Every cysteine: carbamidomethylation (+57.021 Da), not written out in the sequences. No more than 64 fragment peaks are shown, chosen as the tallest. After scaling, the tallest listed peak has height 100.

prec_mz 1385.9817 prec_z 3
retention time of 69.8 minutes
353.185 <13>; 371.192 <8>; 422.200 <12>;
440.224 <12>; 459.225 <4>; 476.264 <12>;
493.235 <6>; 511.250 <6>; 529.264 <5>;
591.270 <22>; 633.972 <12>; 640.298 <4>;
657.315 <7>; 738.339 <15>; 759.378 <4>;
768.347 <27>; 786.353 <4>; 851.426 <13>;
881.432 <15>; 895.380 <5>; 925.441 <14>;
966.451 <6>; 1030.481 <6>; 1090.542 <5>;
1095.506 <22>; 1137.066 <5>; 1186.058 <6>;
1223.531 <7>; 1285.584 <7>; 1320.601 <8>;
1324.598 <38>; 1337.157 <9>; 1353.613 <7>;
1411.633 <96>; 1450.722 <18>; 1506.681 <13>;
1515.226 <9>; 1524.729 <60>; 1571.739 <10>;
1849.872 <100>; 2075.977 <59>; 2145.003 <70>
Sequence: EQLSAQELMESGLQIQKS(ph)PEPEVLSTQEDLFDQSNK (prob. 0.75); else EQLSAQELMES(ph)GLQIQKSPEPEVLSTQEDLFDQSNK (prob. 0.25)
The doubt is over which residue is modified.
Source protein: TP53-binding protein 1 (TP53BP1, Q12888)
Position in protein: 277-312
Measured neutral mass: 4154.923 Da
Explained peaks (best match):
y16+ 1849.872
y12+ 1411.633
y19-H3PO4+ 2145.003
y13+ 1524.729
y18+ 2075.977
y11+ 1324.598
b7-H2O+ 768.347
y5+ 591.270
y9+ 1095.506
b8-H2O+ 881.432
y6+ 738.339
y16++ 925.441
y7+ 851.426
b3-H2O+ 353.185
y13-H2O+ 1506.681
b3+ 371.192
y10+ 1223.531
b12-H2O+ 1285.584
b6+ 657.315
y20++ 1186.058
b5-H2O+ 511.250
y8+ 966.451
b9+ 1030.481
y20-H3PO4++ 1137.066
b5+ 529.264
b6-NH3+ 640.298
y4-NH3+ 459.225
b7+ 786.353

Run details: The sample originates from Homo sapiens. Conditions of this sample: strain: MV4-11; material: acute myeloid leukaemia cell line cells; health: acute myeloid leukaemia; extract: phosphopeptide enrichment (TiO2). Proteins were digested with trypsin. Instrument used: Q Exactive.